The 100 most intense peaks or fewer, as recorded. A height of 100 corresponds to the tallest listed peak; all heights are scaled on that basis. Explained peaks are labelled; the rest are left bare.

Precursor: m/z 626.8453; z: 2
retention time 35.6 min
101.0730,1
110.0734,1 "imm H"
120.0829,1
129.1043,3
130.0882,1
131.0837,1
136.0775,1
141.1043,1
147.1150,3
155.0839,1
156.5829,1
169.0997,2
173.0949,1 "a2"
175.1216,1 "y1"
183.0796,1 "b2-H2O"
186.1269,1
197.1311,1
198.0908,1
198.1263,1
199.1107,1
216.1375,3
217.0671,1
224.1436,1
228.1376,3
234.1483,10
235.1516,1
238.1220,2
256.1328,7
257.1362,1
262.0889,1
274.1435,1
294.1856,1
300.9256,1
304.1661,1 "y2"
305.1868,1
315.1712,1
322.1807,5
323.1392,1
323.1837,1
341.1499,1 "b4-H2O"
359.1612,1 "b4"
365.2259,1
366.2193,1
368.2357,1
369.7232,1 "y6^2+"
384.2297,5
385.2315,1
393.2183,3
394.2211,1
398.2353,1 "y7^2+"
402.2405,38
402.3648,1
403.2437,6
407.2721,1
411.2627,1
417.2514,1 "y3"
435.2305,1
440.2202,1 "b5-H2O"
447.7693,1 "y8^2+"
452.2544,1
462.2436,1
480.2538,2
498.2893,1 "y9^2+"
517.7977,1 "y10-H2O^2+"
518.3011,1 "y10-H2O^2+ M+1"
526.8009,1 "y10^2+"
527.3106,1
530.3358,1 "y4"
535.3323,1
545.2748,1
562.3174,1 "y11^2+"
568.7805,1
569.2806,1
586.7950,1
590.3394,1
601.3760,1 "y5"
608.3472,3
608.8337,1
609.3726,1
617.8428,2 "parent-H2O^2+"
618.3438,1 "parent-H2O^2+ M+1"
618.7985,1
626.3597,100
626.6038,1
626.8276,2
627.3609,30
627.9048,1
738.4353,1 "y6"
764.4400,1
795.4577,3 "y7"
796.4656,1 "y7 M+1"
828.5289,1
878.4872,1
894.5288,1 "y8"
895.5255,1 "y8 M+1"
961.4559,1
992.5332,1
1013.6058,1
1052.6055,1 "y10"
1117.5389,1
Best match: EAGTVGHALLER
How sure: 0.90
Modified residues: none
Formula: C53H89N17O18
Calculated monoisotopic mass: 1251.6571 Da
Error: +15.1 ppm
Cleavages seen: 11 of 11
Measured neutral mass: 1251.676 Da

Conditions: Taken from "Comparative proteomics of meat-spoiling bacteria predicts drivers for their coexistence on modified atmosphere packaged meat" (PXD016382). Conditions of this sample: material: bacterial cells; medium: meat simulation medium; time: exponential growth phase. Digestion: trypsin. Fragmentation was carried out by HCD, with Q Exactive HF-X as the instrument.